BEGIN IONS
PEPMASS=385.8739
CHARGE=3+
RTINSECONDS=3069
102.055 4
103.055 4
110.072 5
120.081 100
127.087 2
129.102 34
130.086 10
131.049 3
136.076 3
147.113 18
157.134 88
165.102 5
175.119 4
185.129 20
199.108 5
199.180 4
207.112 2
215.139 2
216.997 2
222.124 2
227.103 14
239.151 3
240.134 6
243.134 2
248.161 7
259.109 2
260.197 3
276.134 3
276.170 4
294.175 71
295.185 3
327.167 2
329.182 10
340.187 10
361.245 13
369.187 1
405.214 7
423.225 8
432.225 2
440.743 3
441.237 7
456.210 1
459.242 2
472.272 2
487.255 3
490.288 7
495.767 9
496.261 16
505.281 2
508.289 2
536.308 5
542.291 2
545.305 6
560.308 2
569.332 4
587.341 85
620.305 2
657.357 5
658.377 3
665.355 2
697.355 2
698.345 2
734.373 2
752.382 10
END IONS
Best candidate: FQKSELEFK [99%]
Elemental formula: C54H82N12O16 | Monoisotopic mass: 1154.5972 Da | Precursor error: +2.3 ppm | Explained intensity: 35% | Bond coverage: 6 of 8 | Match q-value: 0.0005 | Protein: N-acetylneuraminate-9-phosphate synthase (Nans, Q99J77) | Position in protein: 53-61 | Organism: Mus musculus | Neutral mass: 1154.600 Da | Order not shown by the fragments: F1-Q2, E7-F8
Interpreted peaks: 120.08: immonium F | 129.10: y1-H2O | 147.11: y1 | 496.26: y8-NH3^2+ | 130.09: y1-NH3 | 752.38: y6 | 495.77: y8-H2O^2+ | 423.23: y3 | 405.21: y3-H2O | 536.31: y4 | 102.06: immonium E | 276.17: y2-H2O | 440.74: y7^2+ | 276.13: b2 | 734.37: y6-H2O | 665.36: y5 | 259.11: b2-NH3 | 620.31: b5

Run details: The sample was obtained from Mus musculus. Sample details: genotype: wild type; health: healthy. Cleavage enzyme: trypsin. Fragment spectra were generated by HCD and measured on Q Exactive HF-X.